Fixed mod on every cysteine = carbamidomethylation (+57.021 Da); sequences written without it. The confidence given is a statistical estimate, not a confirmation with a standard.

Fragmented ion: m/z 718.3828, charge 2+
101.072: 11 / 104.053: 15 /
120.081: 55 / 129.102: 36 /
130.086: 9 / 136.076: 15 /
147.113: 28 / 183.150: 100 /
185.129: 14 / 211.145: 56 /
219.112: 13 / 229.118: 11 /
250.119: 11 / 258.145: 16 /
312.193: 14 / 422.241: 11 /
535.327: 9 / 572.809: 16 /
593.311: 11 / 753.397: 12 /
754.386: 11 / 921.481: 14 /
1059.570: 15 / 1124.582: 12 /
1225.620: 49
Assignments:
147.113 → y1 +K
422.241 → y3 +FQ
535.327 → y4 +I
753.397 → y6 +SM
1124.582 → y10
1225.620 → y11 +T
211.145 → b2 +PL
312.193 → b3 +T
129.102 → y1-H2O
130.086 → y1-NH3
258.145 → y2-NH3
921.481 → y8-H2O
183.150 → a2
101.072 → immonium Q
104.053 → immonium M
120.081 → immonium F
Proposed sequence: PLTGQSVSMIFQK
P(correct): 0.99
Modifications: none
Precursor mass error: -2.1 ppm
Matched intensity: 79%
Bond coverage: 6 of 12

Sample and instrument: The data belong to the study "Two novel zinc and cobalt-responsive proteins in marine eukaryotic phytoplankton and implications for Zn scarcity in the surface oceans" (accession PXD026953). Sample details: organism: Thalassiosira pseudonana; strain: CCMP1335; material: whole cells; treatment: zinc added (no cobalt); time: log phase; medium: EDTA-buffered trace metal seawater medium. The digest was prepared with trypsin. Data acquired on Q Exactive.